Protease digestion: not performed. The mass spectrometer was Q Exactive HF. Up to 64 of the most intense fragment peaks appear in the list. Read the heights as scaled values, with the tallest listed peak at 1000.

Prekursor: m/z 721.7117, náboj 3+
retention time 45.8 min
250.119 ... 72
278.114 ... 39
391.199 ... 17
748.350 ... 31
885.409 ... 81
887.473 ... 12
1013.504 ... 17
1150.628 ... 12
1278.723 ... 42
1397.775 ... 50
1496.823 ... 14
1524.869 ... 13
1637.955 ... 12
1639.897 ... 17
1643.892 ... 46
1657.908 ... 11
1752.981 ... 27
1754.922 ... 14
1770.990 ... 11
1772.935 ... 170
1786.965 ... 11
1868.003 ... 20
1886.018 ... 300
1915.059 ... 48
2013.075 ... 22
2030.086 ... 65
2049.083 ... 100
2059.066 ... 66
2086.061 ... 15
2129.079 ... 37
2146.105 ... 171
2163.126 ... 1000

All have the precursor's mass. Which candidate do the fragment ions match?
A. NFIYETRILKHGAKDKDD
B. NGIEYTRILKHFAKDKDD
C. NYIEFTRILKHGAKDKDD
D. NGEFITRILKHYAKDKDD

C
Matched ions (b and y): 10 for A, 4 for B, 15 for C and 4 for D.

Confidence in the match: 99%
Peak identities: 748.350 is y7 | 885.409 is y8 | 1013.504 is y9 | 1496.823 is y13 | 1643.892 is y14 | 1772.935 is y15 | 1886.018 is y16 | 2049.083 is y17 | 278.114 is b2 | 391.199 is b3 | 1150.628 is b9 | 1278.723 is b10 | 1786.965 is b15 | 1915.059 is b16 | 2030.086 is b17 | 1754.922 is y15-H2O | 1868.003 is y16-H2O | 1397.775 is b11-H2O | 2013.075 is b17-NH3 | 250.119 is a2 | 2163.126 is precursor